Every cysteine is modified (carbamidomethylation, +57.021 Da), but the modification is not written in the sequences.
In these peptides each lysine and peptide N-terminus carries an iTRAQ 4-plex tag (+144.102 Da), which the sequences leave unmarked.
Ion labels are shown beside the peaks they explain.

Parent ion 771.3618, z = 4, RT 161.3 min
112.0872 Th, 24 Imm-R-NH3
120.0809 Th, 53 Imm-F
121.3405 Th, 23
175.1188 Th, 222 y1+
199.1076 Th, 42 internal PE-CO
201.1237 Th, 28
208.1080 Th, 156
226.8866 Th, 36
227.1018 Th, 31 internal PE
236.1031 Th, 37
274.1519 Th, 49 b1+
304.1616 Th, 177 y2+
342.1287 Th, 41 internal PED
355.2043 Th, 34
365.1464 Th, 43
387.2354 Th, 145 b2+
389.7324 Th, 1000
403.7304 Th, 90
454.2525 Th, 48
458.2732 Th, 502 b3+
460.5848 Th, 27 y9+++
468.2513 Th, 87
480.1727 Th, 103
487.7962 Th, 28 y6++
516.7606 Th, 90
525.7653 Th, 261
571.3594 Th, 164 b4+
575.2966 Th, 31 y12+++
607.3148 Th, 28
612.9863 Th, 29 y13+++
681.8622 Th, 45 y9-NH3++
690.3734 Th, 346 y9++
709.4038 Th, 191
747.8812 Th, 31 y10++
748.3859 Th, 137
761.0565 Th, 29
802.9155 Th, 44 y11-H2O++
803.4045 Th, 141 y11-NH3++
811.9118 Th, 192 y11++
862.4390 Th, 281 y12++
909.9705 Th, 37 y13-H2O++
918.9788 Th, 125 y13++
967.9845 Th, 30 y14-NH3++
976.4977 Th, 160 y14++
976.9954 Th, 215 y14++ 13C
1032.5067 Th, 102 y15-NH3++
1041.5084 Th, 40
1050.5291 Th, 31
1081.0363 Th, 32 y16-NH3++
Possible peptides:
1) ELALS(ph)S(ph)PEDLTQDFEELKREER (99%)
Formula: C120[13C]6H206N32[15N]2O51P2
Calculated monoisotopic mass: 3081.4188 Da
Precursor mass error: -0.2 ppm
Explained intensity: 57%
Bonds covered: 13 of 21
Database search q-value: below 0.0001
Protein match: Microtubule-associated protein 1A (Map1a, Q9QYR6)
Residues: 522-543
Organism: Mus musculus
Measured neutral mass: 3081.418 Da
Order taken from the database: S5-E8, F14-E16, L17-E20

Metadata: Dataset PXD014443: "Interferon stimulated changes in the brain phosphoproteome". In terms of species, the sample is from Mus musculus. Experimental condition: material: primary astrocytes; extract: singly phosphorylated peptides; fraction: 2. The proteins had been digested by trypsin. The experiment used Q Exactive as its mass spectrometer.